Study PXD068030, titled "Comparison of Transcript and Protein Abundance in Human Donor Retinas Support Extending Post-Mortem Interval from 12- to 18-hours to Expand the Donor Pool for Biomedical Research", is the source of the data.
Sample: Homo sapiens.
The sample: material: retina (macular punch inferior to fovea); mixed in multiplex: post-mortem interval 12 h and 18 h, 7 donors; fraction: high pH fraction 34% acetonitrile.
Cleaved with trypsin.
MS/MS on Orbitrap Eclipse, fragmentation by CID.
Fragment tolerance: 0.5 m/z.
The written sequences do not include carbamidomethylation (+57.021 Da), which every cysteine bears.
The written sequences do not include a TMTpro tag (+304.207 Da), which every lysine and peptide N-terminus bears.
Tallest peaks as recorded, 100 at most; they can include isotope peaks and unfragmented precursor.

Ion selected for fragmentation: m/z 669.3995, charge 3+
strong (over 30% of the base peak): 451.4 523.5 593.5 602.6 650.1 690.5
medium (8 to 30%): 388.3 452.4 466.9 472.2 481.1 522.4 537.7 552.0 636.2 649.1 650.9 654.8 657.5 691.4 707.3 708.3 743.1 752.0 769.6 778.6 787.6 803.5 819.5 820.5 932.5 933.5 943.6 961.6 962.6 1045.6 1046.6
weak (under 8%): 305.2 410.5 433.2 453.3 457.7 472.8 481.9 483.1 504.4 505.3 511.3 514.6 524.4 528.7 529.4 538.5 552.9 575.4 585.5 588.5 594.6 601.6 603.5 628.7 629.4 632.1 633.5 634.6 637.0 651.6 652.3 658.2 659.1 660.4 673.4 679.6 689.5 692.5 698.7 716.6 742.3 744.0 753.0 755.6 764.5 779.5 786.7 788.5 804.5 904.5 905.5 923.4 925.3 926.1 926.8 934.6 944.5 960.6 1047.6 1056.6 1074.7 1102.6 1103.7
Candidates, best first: unknown
Measured neutral mass: 2005.177 Da